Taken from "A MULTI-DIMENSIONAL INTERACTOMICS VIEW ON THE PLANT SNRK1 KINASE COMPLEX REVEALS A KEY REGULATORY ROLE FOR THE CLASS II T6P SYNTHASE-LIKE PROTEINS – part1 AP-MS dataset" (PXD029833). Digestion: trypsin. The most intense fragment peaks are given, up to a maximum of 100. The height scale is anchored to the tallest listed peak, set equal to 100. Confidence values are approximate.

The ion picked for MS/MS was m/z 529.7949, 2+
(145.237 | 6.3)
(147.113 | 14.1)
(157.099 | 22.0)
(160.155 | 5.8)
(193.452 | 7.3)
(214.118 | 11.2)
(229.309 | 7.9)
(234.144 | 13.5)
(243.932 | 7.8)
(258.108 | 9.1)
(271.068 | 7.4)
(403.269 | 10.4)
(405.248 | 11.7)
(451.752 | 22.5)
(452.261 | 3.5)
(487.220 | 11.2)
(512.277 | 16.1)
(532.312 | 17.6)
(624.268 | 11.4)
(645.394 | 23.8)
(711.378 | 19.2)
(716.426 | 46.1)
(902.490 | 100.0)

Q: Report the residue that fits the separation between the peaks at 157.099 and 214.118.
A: The spacing of 57.019 matches glycine (G), whose residue mass is 57.021.

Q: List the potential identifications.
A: GVGEAIEAGKK - very high, 99%

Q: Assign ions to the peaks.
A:
147.113: y1
157.099: b2
214.118: b3
258.108: internal GEA
403.269: y4
451.752: y9++
532.312: y5
645.394: y6
716.426: y7
902.490: y9

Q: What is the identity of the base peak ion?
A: Assignment for m/z 902.490: y9, i.e. the last 9 residues (GEAIEAGKK), charge 1+.

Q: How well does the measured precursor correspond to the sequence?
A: Using the theoretical m/z of 529.7957, one obtains an error of -1.4 ppm.

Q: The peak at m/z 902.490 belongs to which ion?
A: That's y9 at m/z 902.490, in other words the last 9 residues (GEAIEAGKK), charge 1+.